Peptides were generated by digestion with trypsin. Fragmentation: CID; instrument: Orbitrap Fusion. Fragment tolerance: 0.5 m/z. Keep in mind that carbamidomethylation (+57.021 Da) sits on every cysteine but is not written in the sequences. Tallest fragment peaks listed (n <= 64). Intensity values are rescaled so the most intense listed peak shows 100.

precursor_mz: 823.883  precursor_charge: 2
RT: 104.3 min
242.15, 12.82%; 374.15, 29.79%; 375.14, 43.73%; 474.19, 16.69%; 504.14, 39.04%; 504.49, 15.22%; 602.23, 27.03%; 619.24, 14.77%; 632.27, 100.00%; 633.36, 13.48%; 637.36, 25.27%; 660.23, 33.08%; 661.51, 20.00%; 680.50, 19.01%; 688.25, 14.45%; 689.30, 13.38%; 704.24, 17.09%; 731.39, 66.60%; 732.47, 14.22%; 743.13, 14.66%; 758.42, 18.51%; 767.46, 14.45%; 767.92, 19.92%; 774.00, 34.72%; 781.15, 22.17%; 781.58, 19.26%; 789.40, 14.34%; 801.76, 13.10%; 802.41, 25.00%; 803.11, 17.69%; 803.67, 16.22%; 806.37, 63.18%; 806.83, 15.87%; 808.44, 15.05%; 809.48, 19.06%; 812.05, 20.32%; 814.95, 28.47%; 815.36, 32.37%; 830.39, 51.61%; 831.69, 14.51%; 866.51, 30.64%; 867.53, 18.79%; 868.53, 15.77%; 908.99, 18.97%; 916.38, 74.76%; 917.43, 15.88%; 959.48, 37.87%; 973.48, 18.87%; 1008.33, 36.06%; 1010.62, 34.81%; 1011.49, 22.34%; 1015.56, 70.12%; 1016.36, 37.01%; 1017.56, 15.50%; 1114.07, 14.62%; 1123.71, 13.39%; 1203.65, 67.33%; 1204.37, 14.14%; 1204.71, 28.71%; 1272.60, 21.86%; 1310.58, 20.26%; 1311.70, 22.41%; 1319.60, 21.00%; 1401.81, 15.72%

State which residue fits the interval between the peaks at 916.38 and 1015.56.
The spacing comes out at 99.18. That corresponds to valine (V), residue mass 99.07.

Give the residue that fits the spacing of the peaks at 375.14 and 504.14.
The spacing of 129.00 matches glutamate (E), whose residue mass is 129.04.

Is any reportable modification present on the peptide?
Yes. Reportable: acetylation on the N-terminus.

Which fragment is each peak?
632.27 y5
916.38 b9
1015.56 b10
1203.65 y10
731.39 y6
830.39 y7
375.14 y3
504.14 y4
959.48 y8
1016.36 b10 iso1
660.23 y11(2+) or a7
814.95 precursor-18(2+)
602.23 y10(2+)
1272.60 b12
917.43 b9 iso1
688.25 b7
767.46 y14(2+)
732.47 y6 iso1
633.36 y5 iso1
242.15 b3

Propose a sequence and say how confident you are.
[+42.0106]-AGASDPFEVVQEEAR
Confidence: almost certain, 99%

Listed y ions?
y3, y4, y5, y6, y7, y8, y10 and y14.

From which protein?
t-SNARE coiled-coil homology domain-containing protein (AB1Y20_023741, A0AB34JH47), residues 2 to 16.

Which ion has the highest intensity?
m/z 632.27 is due to y5, that is, the last 5 residues (QEEAR), charge 1+.